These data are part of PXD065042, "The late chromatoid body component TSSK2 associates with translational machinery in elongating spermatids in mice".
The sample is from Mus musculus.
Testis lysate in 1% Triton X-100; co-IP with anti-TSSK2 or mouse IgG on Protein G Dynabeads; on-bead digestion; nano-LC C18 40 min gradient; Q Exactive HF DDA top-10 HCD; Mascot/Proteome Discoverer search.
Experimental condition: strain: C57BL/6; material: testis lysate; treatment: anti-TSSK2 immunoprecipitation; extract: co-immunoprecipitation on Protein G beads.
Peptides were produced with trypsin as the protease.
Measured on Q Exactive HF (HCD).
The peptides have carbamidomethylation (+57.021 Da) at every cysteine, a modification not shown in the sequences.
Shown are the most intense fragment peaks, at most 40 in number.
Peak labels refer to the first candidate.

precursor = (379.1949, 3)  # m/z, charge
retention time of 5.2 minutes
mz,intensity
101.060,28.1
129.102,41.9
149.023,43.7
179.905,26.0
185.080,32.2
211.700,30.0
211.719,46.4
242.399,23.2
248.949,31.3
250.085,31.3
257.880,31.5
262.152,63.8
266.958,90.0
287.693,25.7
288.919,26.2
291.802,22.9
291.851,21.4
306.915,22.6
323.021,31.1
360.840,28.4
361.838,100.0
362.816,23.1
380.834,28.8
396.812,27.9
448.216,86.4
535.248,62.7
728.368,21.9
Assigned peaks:
y2 262.15
y4 448.22
y5 535.25
b2(2+) 129.10
b7-NH3 728.37
Suggested sequence: KKQESSGESR
Conf.: probable
Alternative assignments: n/a
Modifications: none
Monoisotopic mass: 1134.5629 Da
Mass error: -0.0 ppm
Explained intensity: 26%
Cleavages seen: 4 of 9
From protein: Eukaryotic translation initiation factor 3 subunit C (Eif3c, Q8R1B4)
Location: 199-208
Protein's organism: Mus musculus
Precursor neutral mass: 1134.563 Da